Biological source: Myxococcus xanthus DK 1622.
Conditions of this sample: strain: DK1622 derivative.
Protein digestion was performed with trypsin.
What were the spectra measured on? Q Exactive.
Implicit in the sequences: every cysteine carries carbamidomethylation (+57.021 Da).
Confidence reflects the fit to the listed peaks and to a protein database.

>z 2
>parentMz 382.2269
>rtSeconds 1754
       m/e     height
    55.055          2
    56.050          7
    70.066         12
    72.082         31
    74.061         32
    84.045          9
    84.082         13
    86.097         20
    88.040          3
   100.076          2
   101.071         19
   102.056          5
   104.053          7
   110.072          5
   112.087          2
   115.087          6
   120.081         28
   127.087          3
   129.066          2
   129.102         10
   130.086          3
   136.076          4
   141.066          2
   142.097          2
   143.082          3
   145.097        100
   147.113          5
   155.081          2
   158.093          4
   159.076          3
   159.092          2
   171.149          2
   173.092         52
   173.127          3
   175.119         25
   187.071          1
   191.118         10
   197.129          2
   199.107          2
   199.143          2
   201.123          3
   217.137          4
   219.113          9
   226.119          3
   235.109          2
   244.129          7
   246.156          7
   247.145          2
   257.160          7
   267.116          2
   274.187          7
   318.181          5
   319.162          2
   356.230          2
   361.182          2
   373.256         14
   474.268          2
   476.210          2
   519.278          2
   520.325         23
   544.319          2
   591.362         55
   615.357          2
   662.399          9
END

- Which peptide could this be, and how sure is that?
  TAAFVVR (prob. 99%)

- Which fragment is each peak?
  {"72.082": "immonium V", "74.061": "a1", "112.087": "immonium R-NH3", "115.087": "internal AA-CO", "120.081": "immonium F", "143.082": "internal AA", "145.097": "a2", "155.081": "b2-H2O", "158.093": "y1-NH3", "171.149": "internal VV-CO", "173.092": "b2", "175.119": "y1", "191.118": "internal AF-CO", "199.143": "internal VV", "219.113": "internal AF", "226.119": "b3-H2O", "244.129": "b3", "247.145": "internal FV", "257.160": "y2-NH3", "274.187": "y2", "318.181": "internal AFV", "356.230": "y3-NH3", "373.256": "y3", "520.325": "y4", "591.362": "y5", "662.399": "y6"}

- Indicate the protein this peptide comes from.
  Conserved domain protein (MXAN_1732, Q1DBJ1), residues 319 to 325.

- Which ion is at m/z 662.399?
  m/z 662.399 represents y6, namely the last 6 residues (AAFVVR), charge 1+.

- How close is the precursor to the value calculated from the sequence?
  With a calculated m/z of 382.2267, the error comes to +0.6 ppm.

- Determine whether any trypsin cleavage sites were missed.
  Missed sites: 0.